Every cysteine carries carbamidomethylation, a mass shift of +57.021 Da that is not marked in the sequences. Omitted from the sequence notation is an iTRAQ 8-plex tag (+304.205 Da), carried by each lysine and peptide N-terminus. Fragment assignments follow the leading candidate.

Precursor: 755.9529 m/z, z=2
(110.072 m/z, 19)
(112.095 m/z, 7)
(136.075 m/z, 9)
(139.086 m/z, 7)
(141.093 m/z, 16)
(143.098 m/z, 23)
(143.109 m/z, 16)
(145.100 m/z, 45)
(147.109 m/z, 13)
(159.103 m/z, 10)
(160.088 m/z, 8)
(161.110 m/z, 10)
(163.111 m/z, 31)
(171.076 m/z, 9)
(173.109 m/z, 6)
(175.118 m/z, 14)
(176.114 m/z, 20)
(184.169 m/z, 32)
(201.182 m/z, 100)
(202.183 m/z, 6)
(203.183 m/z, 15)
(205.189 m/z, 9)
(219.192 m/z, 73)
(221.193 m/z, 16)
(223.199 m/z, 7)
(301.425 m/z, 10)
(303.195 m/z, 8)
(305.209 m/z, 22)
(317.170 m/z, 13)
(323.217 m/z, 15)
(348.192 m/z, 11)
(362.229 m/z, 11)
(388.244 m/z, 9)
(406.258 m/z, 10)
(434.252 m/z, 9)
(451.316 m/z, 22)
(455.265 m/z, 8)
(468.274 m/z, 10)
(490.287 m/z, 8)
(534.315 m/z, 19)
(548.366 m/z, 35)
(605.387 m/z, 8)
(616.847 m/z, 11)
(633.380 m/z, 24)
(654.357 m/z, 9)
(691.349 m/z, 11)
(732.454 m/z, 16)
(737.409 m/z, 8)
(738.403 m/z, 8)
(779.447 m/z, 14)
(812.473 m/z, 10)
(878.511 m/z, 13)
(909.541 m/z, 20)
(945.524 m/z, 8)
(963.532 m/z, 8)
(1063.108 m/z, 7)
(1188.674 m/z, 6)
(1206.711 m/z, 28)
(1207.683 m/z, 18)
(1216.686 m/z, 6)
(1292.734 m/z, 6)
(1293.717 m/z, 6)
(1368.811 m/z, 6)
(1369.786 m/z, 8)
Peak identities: {"451.32": "y1 +K", "548.37": "y2 +P", "779.45": "y5 +GSS", "878.51": "y6 +V", "406.26": "b1 +T", "534.32": "b2 +Q", "633.38": "b3 +V", "732.45": "b4 +V", "963.53": "b7 +GSS", "945.52": "b7-H2O", "605.39": "a3", "305.21": "cleaved tag"}
Candidate: TQVVGSSPK [0.99]
PTMs: only the fixed ones | Elemental formula: C52[13C]14H115N17[15N]2O20 | Theoretical neutral mass: 1509.8976 Da | Precursor mass error: -4.2 ppm | Intensity explained: 20% | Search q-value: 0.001 | From protein: Uncharacterized protein (C7M84_007466, A0A3R7QPP9) | Location: 153-161 | Taxon: Penaeus vannamei | Precursor neutral mass: 1509.891 Da | Peptide ends: one end was not made by the enzyme | Residues the ladder does not order: G5-S7

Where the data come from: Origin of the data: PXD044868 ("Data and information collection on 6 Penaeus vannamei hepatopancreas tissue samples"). Sample: Penaeus vannamei. Conditions of this sample: material: hepatopancreas; treatment: white spot syndrome virus infection; time: 12 h post infection. Digest: trypsin. Acquisition was done on Q Exactive HF.